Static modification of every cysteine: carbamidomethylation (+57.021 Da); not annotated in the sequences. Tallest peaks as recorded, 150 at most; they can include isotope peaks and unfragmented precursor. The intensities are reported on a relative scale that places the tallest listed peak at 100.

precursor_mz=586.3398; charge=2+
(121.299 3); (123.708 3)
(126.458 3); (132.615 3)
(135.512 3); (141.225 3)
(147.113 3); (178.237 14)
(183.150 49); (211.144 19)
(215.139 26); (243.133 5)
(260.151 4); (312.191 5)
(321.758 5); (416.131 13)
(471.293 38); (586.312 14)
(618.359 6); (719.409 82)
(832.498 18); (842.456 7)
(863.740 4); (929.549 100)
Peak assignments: 147.11 [y1+]; 471.29 [y4+]; 618.36 [y5+]; 719.41 [y6+]; 832.50 [y7+]; 929.55 [y8+]; 243.13 [b2+]; 215.14 [a2+]; 312.19 [a3+]; 183.15 [int PI-CO]; 211.14 [int PI]
Proposed sequence: LEPITFPNLK
Match probability: 99%
Alternatives: none close
Modifications: none | Monoisotopic mass: 1170.6649 Da | Mass error: +0.2 ppm | Explained intensity: 82% | Backbone bonds with an ion: 6 of 9 | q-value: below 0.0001 | Stretches of unproven order: L1-E2, P7-L9

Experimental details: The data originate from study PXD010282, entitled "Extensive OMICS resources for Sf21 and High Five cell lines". Organisms in this study: Spodoptera frugiperda and Trichoplusia ni. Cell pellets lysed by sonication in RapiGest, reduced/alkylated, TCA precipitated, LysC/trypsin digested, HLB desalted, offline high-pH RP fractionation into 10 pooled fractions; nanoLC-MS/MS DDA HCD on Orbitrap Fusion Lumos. The protein sample was treated with trypsin for digestion. Fragments with a clear isotope pattern were recalculated as singly charged ions.